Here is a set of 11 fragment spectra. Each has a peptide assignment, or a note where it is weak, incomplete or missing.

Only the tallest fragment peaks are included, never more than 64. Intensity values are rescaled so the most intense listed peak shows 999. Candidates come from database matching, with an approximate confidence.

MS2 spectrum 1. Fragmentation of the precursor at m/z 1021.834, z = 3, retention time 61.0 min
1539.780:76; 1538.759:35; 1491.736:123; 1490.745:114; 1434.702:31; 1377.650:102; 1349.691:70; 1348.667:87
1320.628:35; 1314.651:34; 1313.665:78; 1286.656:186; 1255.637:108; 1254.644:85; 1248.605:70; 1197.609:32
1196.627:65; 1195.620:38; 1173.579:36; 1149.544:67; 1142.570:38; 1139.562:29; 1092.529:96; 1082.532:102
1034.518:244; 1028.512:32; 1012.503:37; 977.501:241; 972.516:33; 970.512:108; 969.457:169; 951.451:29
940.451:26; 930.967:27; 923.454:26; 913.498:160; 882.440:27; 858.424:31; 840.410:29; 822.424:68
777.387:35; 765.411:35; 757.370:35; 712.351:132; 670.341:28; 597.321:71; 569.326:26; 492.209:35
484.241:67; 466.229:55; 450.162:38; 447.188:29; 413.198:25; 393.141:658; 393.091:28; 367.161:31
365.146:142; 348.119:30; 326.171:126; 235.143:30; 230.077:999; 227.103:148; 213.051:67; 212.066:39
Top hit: DNYVPEVSALDQEIIEVDPD[Carbamidomethyl]TKEM[Oxidation]LK (20%); alternatively DNYVPEVSALDQEIIEVD[Carbamidomethyl]PDTKEM[Oxidation]LK (10%); alternatively DNYVPEVSALDQEIIEVDPDTK[Carbamidomethyl]EM[Oxidation]LK (5%)
The fragments leave the site open.
Observed mass: 3062.480 Da
Fragment assignments under the best match: 212.066 [b2-H2O]; 213.051 [b2-NH3]; 227.103 [int PE]; 230.077 [b2]; 326.171 [int VPE]; 365.146 [a3]; 393.141 [b3]; 484.241 [int PEVSA]; 492.209 [b4]; 597.321 [int PEVSAL]; 765.411 [y6]; 858.424 [y14-NH3++]; 930.967 [y15++]; 1034.518 [y8]; 1149.544 [y9]; 1173.579 [y20++]; 1248.605 [y10]; 1254.644 [y22-CH4SO++]; 1286.656 [y22++]; 1313.665 [y11-CH4SO]; 1320.628 [b23-NH3++]; 1377.650 [y11]; 1490.745 [y12]; 1491.736 [y12 iso1]

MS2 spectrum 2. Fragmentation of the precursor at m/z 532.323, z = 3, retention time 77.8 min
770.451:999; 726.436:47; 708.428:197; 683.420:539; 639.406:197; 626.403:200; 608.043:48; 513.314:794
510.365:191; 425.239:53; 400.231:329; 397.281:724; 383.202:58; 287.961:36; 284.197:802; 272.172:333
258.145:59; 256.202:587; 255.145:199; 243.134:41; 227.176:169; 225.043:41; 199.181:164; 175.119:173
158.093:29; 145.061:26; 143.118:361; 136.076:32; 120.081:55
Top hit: [Carbamidomethyl]-LLLLESVSGLLQPR (75%)
Observed mass: 1593.947 Da
Fragment assignments: 143.118 [a1]; 145.061 [int SG]; 158.093 [y1-NH3]; 175.119 [y1]; 199.181 [int LL-CO]; 227.176 [int LL]; 243.134 [int LE]; 255.145 [y2-NH3]; 256.202 [a2]; 258.145 [int SGL]; 272.172 [y2]; 284.197 [b2]; 383.202 [y3-NH3]; 397.281 [b3]; 400.231 [y3]; 510.365 [b4]; 513.314 [y4]; 626.403 [y5]; 639.406 [b5]; 683.420 [y6]; 708.428 [b6-H2O]; 726.436 [b6]; 770.451 [y7]

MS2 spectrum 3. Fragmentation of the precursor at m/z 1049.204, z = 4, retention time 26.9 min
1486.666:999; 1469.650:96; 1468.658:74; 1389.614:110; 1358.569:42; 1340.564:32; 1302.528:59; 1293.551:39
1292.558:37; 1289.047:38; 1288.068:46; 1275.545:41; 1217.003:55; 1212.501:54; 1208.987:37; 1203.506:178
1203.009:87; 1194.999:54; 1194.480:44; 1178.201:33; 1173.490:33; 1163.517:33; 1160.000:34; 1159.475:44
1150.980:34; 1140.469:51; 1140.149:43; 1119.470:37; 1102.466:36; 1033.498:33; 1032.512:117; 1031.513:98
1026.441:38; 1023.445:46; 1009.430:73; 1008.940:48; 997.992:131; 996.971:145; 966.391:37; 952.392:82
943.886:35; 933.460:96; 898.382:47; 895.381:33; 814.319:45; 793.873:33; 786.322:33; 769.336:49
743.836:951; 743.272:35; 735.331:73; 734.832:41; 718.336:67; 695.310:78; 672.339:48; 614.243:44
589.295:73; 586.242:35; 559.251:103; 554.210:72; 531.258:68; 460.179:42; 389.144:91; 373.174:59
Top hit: AVSDWIDEQEKGSSEQAESDNM[Carbamidomethyl]DVPPEDDSKEGAGEQK (10%); alternatively AVSDWIDEQEKGSSEQAESD[Carbamidomethyl]NMDVPPEDDSKEGAGEQK (5%); alternatively AVSDWIDEQEKGSSEQAESDNMD[Carbamidomethyl]VPPEDDSKEGAGEQK (5%); alternatively AVSDWIDEQEKGSSEQAE[Carbamidomethyl]SDNMDVPPEDDSKEGAGEQK (5%)
The fragments leave the site open.
Observed mass: 4192.787 Da
Fragment assignments under the best match: 373.174 [b4]; 389.144 [int SDW]; 531.258 [a5]; 554.210 [int PPEDD]; 559.251 [b5]; 589.295 [y6]; 672.339 [b6]; 695.310 [y13++]; 718.336 [y7]; 734.832 [y14-H2O++]; 735.331 [y14-NH3++]; 743.836 [y14++]; 898.382 [b8-H2O]; 933.460 [y9]; 1026.441 [b9-H2O]; 1159.475 [b31+++]; 1163.517 [y11]; 1173.490 [b10]; 1194.480 [y22-NH3++]; 1203.009 [y22++]; 1203.506 [y22++ iso1]; 1212.501 [y33+++]; 1275.545 [y12-NH3]; 1292.558 [y12]; 1293.551 [y12 iso1]; 1389.614 [y13]; 1468.658 [y14-H2O]; 1469.650 [y14-NH3]; 1486.666 [y14]

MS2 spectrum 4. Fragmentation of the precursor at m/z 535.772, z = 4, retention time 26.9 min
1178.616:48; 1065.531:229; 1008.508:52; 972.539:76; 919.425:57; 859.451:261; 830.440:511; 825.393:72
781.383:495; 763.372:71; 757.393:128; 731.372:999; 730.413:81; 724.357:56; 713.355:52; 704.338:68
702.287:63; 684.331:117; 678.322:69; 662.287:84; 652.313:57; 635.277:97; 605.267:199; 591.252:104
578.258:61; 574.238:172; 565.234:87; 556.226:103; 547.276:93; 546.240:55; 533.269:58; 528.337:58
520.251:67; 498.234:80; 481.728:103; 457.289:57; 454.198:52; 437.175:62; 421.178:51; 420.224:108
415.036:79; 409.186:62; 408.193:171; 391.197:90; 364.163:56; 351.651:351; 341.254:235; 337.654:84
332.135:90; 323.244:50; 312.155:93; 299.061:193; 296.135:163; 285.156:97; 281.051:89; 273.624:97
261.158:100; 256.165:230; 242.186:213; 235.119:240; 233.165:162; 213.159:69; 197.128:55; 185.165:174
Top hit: HPDSHQLFIGNLPHE[Carbamidomethyl]VDK (30%); alternatively HPDSHQLFIGNLPHEVD[Carbamidomethyl]K (25%); alternatively HPDSHQLFIGNLPH[Carbamidomethyl]EVDK (10%); alternatively HPDSHQLFIGNLPHEVDK[Carbamidomethyl] (5%)
The fragments leave the site open.
Observed mass: 2139.059 Da
Fragment assignments under the best match: 235.119 [b2]; 285.156 [int IGN]; 332.135 [b3-H2O]; 351.651 [b6++]; 391.197 [y6++]; 408.193 [b7++]; 437.175 [b4]; 481.728 [b8++]; 520.251 [int PHE[Carbamidomethyl]V]; 533.269 [y9++]; 546.240 [a5]; 547.276 [y4]; 556.226 [b5-H2O]; 565.234 [int PDSHQ]; 574.238 [b5]; 635.277 [int PHE[Carbamidomethyl]VD]; 678.322 [int PDSHQL]; 684.331 [y5]; 763.372 [y6-H2O]; 781.383 [y6]; 1008.508 [y8]; 1065.531 [y9]; 1178.616 [y10]

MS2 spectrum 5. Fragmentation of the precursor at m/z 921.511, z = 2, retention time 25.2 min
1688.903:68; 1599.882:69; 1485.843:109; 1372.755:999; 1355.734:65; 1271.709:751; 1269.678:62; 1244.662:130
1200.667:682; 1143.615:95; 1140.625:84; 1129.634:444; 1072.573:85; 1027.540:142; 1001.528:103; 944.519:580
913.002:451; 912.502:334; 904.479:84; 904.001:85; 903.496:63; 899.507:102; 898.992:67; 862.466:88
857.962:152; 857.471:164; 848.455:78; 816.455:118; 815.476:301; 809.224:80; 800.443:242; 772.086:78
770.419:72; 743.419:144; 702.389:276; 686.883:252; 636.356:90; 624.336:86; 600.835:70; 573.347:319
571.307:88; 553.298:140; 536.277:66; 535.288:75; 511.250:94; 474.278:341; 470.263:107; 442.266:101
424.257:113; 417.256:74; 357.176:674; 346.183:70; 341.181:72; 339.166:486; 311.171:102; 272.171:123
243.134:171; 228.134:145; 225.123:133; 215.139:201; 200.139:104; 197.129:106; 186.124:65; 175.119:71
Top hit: ELNITAAK[Carbamidomethyl]EIEVGGGRK (70%)
Observed mass: 1841.007 Da
Fragment assignments: 200.139 [int LN-CO]; 215.139 [a2]; 225.123 [b2-H2O]; 228.134 [int LN]; 243.134 [b2]; 339.166 [b3-H2O]; 357.176 [b3]; 417.256 [y4]; 442.266 [a4]; 470.263 [b4]; 474.278 [y5]; 553.298 [b5-H2O]; 571.307 [b5]; 573.347 [y6]; 600.835 [y11++]; 624.336 [b6-H2O]; 636.356 [y12++]; 686.883 [y13++]; 702.389 [y7]; 743.419 [y14++]; 800.443 [y15++]; 815.476 [y8]; 848.455 [b16++]; 912.502 [parent-H2O++]; 913.002 [parent-NH3++]; 944.519 [y9]; 1027.540 [b9]; 1129.634 [y10]; 1140.625 [b10]; 1200.667 [y11]; 1269.678 [b11]; 1271.709 [y12]; 1355.734 [y13-NH3]; 1372.755 [y13]; 1485.843 [y14]; 1599.882 [y15]

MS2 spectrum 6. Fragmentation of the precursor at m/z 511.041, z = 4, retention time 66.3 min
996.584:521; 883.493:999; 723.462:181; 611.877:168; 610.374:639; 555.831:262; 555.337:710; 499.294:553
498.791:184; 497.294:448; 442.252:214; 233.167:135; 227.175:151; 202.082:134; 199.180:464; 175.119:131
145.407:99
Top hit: NSSLAGAAFLLLC[Carbamidomethyl]LLH[Carbamidomethyl]KR (40%); alternatively NSSLAGAAFLLLC[Carbamidomethyl]LLHK[Carbamidomethyl]R (35%)
The fragments leave the site open.
Observed mass: 2040.135 Da
Fragment assignments under the best match: 175.119 [y1]; 199.180 [int LL-CO]; 202.082 [b2]; 227.175 [int LL]; 442.252 [y6++]; 497.294 [y3]; 498.791 [y7++]; 555.337 [y8++]; 610.374 [y4]; 611.877 [y9++]; 723.462 [y5]; 883.493 [y6]; 996.584 [y7]

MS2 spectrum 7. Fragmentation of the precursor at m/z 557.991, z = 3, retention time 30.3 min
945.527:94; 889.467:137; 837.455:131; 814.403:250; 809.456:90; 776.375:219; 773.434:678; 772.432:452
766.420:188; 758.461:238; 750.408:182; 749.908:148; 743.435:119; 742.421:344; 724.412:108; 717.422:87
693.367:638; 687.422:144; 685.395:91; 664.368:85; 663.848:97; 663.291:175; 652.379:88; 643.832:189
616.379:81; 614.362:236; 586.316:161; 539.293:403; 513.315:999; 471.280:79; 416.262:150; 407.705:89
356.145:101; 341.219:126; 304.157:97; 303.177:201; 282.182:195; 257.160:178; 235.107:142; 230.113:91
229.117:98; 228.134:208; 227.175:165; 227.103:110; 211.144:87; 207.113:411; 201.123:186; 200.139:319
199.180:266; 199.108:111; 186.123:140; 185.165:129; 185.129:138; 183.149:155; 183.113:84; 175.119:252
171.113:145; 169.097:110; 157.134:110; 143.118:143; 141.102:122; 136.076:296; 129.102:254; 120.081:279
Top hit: [Carbamidomethyl]-AVLKFAAATGATPIAGR (70%)
Observed mass: 1670.951 Da
Fragment assignments: 120.081 [immonium F]; 175.119 [y1]; 200.139 [a2]; 228.134 [b2]; 230.113 [int ATG]; 257.160 [y5++]; 282.182 [int PIA]; 303.177 [y3]; 341.219 [b3]; 416.262 [y4]; 513.315 [y5]; 614.362 [y6]; 616.379 [b5]; 685.395 [y7]; 687.422 [b6]; 724.412 [y8-H2O]; 742.421 [y8]; 758.461 [b7]

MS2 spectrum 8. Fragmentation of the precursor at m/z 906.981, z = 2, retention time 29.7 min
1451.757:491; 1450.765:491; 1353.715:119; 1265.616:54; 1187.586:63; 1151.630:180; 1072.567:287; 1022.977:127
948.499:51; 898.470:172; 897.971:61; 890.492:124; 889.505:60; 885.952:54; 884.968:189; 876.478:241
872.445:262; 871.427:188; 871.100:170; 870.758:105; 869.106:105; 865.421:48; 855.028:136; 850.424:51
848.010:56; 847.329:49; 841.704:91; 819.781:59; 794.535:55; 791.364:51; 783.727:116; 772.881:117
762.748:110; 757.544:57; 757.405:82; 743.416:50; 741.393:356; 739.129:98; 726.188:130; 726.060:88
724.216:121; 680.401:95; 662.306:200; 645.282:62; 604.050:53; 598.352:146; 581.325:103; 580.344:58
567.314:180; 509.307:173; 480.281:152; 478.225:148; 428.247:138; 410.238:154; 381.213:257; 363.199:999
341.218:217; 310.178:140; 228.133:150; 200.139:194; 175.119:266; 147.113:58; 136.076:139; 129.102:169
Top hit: [Carbamidomethyl]-IGRIEDVTPIPSDSTR (40%); alternatively IGRIE[Carbamidomethyl]DVTPIPSDSTR (20%)
The fragments leave the site open.
Observed mass: 1811.947 Da
Fragment assignments under the best match: 175.119 [y1]; 200.139 [a2]; 228.133 [b2]; 363.199 [y3]; 478.225 [y4]; 567.314 [b10-H2O++]; 645.282 [y6-NH3]; 662.306 [y6]; 741.393 [b6]; 872.445 [y8]; 897.971 [parent-H2O++]; 898.470 [parent-NH3++]; 1072.567 [y10]; 1151.630 [b10]; 1187.586 [y11]; 1450.765 [b13]; 1451.757 [b13 iso1]

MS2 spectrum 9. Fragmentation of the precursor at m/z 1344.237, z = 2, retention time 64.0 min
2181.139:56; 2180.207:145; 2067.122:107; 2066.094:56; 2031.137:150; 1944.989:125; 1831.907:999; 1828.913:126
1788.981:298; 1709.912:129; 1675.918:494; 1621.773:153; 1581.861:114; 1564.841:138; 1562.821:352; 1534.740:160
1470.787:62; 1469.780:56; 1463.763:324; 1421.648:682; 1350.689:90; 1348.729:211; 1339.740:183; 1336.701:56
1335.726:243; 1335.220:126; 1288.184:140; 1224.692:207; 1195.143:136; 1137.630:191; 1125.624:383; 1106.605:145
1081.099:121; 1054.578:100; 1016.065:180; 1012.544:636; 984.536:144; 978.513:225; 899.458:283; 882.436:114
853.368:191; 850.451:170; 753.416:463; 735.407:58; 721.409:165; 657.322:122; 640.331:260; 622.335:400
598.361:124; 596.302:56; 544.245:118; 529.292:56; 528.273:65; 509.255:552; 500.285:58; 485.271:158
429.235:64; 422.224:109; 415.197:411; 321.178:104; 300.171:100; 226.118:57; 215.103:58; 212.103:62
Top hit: IWDLEGK[Carbamidomethyl]IIVDELKQEVISTSSK (75%)
Observed mass: 2686.459 Da
Fragment assignments: 215.103 [int VD]; 300.171 [b2]; 321.178 [y3]; 415.197 [b3]; 422.224 [y4]; 429.235 [int EVIS]; 485.271 [int LEGK[Carbamidomethyl]]; 500.285 [a4]; 509.255 [y5]; 528.273 [b4]; 622.335 [y6]; 657.322 [b5]; 721.409 [y7]; 850.451 [y8]; 882.436 [b7-NH3]; 899.458 [b7]; 978.513 [y9]; 1012.544 [b8]; 1016.065 [y18++]; 1081.099 [b18-H2O++]; 1106.605 [y10]; 1125.624 [b9]; 1224.692 [b10]; 1335.220 [parent-H2O++]; 1335.726 [parent-NH3++]; 1339.740 [b11]; 1348.729 [y12]; 1463.763 [y13]; 1562.821 [y14]; 1564.841 [b13-NH3]; 1581.861 [b13]; 1675.918 [y15]; 1788.981 [y16]; 2031.137 [y18]; 2066.094 [b17]

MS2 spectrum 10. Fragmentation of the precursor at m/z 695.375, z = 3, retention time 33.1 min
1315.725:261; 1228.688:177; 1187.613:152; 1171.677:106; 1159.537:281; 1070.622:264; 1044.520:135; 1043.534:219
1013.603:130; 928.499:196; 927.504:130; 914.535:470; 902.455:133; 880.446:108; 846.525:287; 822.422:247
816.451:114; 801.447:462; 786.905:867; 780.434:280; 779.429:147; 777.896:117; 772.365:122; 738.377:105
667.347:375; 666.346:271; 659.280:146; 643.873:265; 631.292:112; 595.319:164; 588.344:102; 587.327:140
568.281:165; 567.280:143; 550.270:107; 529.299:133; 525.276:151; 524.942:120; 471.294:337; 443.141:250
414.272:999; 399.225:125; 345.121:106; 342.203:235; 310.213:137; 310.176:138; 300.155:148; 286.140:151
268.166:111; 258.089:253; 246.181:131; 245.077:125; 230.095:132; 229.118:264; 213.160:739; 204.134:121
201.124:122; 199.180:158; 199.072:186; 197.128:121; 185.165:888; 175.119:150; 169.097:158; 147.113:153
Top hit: VLLDAPC[Carbamidomethyl]SGTGVISK[Carbamidomethyl]DPAVK (70%)
Observed mass: 2083.103 Da
Fragment assignments: 147.113 [y1]; 169.097 [int AP]; 185.165 [a2]; 201.124 [int IS]; 213.160 [b2]; 229.118 [int LD]; 230.095 [int PC[Carbamidomethyl]-CO]; 246.181 [y2]; 258.089 [int PC[Carbamidomethyl]]; 268.166 [int PAV]; 300.155 [int LDA]; 342.203 [int LLD]; 345.121 [int PC[Carbamidomethyl]S]; 414.272 [y4]; 529.299 [y5]; 738.377 [y14++]; 777.896 [y15-H2O++]; 786.905 [y15++]; 801.447 [y7]; 822.422 [y16++]; 914.535 [y8]; 1013.603 [y9]; 1070.622 [y10]; 1171.677 [y11]; 1228.688 [y12]; 1315.725 [y13]

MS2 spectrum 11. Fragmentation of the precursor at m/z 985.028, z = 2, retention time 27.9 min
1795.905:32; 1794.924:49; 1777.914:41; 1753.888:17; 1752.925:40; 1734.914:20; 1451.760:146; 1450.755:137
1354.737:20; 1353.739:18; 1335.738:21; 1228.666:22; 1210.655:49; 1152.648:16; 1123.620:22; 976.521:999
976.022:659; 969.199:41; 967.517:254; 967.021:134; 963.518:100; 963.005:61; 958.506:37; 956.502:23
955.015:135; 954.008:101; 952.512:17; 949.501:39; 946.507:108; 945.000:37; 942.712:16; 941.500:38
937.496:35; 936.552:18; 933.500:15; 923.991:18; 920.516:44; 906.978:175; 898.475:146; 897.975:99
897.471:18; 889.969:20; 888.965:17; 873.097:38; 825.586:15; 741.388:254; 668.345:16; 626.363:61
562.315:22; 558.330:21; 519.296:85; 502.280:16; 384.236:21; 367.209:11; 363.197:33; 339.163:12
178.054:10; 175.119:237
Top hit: [Carbamidomethyl]-IGRIEDVTPIPSDSTRR (40%)
Observed mass: 1968.041 Da
Fragment assignments: 175.119 [y1]; 367.209 [b3-NH3]; 384.236 [b3]; 502.280 [y4-NH3]; 519.296 [y4]; 626.363 [b5]; 741.388 [b6]; 888.965 [b16-H2O++]; 897.975 [b16++]; 898.475 [b16++ iso1]; 941.500 [b8]; 976.022 [parent-H2O++]; 976.521 [parent-NH3++]; 1210.655 [y11-H2O]; 1228.666 [y11]; 1335.738 [b12]; 1450.755 [b13]; 1451.760 [b13 iso1]; 1777.914 [b16-NH3]; 1794.924 [b16]

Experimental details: Biological source: Homo sapiens. The study asks how SIRT6 and the anaphase-promoting complex (APC/C) regulate each other during mitosis. HEK293T cells stably expressing FLAG-tagged SIRT6 or an empty vector were arrested in mitosis with paclitaxel, and anti-FLAG immunoprecipitates were analysed by affinity purification mass spectrometry to find SIRT6 interaction partners. Conditions of this sample: strain: HEK293T; material: cells; treatment: paclitaxel (mitotic arrest); time: mitosis; medium: DMEM with 10% fetal bovine serum; extract: anti-FLAG immunoprecipitation, in-gel digest. enzyme=trypsin. Peptides were fragmented with HCD and the spectra were recorded on Q Exactive HF.